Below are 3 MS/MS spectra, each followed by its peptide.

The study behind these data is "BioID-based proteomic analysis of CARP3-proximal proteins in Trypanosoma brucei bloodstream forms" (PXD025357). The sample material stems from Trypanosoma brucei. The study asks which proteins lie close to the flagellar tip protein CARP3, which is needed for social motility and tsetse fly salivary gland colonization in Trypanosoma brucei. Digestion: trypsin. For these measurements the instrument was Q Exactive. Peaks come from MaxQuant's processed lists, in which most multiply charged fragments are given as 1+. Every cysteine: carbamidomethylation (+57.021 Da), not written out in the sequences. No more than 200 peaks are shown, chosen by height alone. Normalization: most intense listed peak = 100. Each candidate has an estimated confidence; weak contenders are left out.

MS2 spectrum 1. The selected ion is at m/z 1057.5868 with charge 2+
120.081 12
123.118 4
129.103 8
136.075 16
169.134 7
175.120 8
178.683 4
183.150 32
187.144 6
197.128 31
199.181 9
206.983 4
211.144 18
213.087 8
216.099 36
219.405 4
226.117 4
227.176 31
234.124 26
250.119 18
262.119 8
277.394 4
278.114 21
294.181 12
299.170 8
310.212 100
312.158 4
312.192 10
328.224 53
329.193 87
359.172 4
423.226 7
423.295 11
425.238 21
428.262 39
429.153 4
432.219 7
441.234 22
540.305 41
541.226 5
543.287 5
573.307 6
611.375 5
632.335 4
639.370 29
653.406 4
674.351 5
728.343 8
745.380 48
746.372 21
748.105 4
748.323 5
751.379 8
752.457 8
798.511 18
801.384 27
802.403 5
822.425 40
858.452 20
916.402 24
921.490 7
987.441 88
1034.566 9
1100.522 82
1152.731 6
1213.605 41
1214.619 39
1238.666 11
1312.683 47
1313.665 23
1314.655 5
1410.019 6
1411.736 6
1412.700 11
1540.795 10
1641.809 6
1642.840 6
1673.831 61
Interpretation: LLTLPDVNDVLVATSTDVTK, 90%
Cleavages seen: 8 of 19 | Residues the ladder does not order: P5-V7, N8-V10, T14-K20
Identified fragments: 751.379 -> y7; 822.425 -> y8; 921.490 -> y9; 1034.566 -> y10; 1673.831 -> y16; 227.176 -> b2; 328.224 -> b3; 752.457 -> b7; 129.103 -> y1-H2O; 632.335 -> y6-H2O; 310.212 -> b3-H2O; 423.295 -> b4-H2O; 199.181 -> a2; 294.181 -> int(TLP-H2O); 312.158 -> int(PDV); 312.192 -> int(TLP); 425.238 -> int(LPDV); 541.226 -> int(PDVND)

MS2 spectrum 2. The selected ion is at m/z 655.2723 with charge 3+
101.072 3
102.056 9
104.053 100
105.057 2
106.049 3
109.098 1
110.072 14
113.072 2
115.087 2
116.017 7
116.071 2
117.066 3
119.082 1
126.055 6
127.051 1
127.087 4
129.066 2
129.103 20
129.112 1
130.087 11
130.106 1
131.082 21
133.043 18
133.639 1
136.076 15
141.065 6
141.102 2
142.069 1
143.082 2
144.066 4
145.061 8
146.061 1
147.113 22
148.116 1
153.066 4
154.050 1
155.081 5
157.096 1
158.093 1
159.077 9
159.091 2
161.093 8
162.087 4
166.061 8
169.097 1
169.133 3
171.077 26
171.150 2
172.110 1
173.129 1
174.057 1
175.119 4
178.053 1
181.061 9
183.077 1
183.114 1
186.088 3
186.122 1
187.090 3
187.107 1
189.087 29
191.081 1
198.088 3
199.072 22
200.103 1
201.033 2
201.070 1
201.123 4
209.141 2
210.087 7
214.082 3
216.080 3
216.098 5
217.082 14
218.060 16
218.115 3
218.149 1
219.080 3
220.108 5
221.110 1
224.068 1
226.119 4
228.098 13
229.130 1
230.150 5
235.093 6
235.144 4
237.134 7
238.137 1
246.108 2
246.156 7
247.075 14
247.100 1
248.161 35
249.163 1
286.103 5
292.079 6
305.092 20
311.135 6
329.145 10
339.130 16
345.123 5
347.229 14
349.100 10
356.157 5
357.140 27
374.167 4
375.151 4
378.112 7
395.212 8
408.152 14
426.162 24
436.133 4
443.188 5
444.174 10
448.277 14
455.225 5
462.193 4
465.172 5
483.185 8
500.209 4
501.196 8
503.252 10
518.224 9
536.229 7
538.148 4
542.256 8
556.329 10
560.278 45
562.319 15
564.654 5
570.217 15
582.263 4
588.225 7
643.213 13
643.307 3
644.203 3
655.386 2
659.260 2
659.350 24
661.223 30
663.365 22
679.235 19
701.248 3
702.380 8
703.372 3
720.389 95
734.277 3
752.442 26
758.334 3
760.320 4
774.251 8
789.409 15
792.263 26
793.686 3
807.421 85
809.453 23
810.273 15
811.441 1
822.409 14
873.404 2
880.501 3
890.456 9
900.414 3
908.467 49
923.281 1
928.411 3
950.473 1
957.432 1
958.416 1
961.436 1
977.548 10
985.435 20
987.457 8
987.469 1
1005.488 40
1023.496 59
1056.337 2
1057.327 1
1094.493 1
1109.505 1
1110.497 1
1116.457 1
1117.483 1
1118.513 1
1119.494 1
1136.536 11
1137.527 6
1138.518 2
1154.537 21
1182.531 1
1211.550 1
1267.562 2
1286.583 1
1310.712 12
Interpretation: ESGTSGCMMDTSGTNTVTK, 99%
Cleavages seen: 14 of 18 | From protein: Variant surface glycoprotein MITAT 1.2 (P26332) | Residues the ladder does not order: E1-S2, G3-T4, S5-C7
Identified fragments: 147.113 -> y1; 248.161 -> y2; 347.229 -> y3; 448.277 -> y4; 562.319 -> y5; 663.365 -> y6; 720.389 -> y7; 807.421 -> y8; 908.467 -> y9; 1023.496 -> y10; 1154.537 -> y11; 217.082 -> b2; 375.151 -> b4; 679.235 -> b7; 810.273 -> b8; 1056.337 -> b10; 129.103 -> y1-H2O; 130.087 -> y1-NH3; 230.150 -> y2-H2O; 116.071 -> y2-NH3++; 702.380 -> y7-H2O; 789.409 -> y8-H2O; 395.212 -> y8-H2O++; 890.456 -> y9-H2O; 1005.488 -> y10-H2O; 1267.562 -> y12-H2O; 199.072 -> b2-H2O; 357.140 -> b4-H2O; 444.174 -> b5-H2O; 501.196 -> b6-H2O; 661.223 -> b7-H2O; 792.263 -> b8-H2O; 102.056 -> a1; 189.087 -> a2; 246.108 -> a3; 117.066 -> int(SG-CO); 127.051 -> int(SG-H2O); 131.082 -> int(GT-CO); 141.065 -> int(GT-H2O); 145.061 -> int(SG); 159.077 -> int(GT); 173.129 -> int(TV-CO); 183.114 -> int(TV-H2O); 198.088 -> int(TN-H2O); 201.123 -> int(TV); 216.098 -> int(TN); 218.060 -> int(GC); 219.080 -> int(MD-CO); 247.075 -> int(MD); 292.079 -> int(CM); 305.092 -> int(SGC); 349.100 -> int(GCM); 374.167 -> int(GTNT); 436.133 -> int(SGCM); 538.148 -> int(CMMD); 104.053 -> immonium M; 133.043 -> immonium C(cam); 105.057 -> immonium M M+1; 130.106 -> y1-H2O M+1; 142.069 -> int(GT-H2O) M+1; 148.116 -> y1 M+1; 249.163 -> y2 M+1

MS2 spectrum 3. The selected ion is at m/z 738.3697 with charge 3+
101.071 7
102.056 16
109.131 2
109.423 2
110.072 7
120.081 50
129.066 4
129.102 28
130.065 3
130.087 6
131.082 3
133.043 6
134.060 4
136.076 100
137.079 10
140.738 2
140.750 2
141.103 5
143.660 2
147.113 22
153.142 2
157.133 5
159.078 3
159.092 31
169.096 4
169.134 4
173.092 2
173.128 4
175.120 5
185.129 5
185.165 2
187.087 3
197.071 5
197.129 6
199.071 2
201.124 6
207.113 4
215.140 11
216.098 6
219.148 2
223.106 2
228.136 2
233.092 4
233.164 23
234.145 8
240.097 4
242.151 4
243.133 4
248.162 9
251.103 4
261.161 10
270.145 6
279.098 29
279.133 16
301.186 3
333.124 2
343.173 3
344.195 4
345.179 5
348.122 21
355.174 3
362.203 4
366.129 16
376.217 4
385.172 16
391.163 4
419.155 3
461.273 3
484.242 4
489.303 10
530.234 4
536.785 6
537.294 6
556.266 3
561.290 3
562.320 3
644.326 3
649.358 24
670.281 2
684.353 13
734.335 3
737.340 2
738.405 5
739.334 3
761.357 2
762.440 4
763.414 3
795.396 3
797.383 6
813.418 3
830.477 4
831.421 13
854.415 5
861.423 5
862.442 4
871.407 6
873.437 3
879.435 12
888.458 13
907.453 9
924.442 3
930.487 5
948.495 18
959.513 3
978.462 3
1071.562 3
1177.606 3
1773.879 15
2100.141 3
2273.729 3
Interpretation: KEETPVFVDGYGELSTVQSK, 99%
Cleavages seen: 11 of 19 | From protein: Cyclic nucleotide-binding domain-containing protein (Tb03.48K5.800, Q582N5) | Residues the ladder does not order: K1-V6, D9-Y11, G12-E13
Identified fragments: 147.113 -> y1; 234.145 -> y2; 362.203 -> y3; 461.273 -> y4; 562.320 -> y5; 649.358 -> y6; 762.440 -> y7; 948.495 -> y9; 684.353 -> b6; 831.421 -> b7; 930.487 -> b8; 129.102 -> y1-H2O; 130.087 -> y1-NH3; 344.195 -> y3-H2O; 345.179 -> y3-NH3; 173.092 -> y3-NH3++; 813.418 -> b7-H2O; 101.071 -> immonium Q; 102.056 -> immonium E; 120.081 -> immonium F; 136.076 -> immonium Y; 137.079 -> immonium Y M+1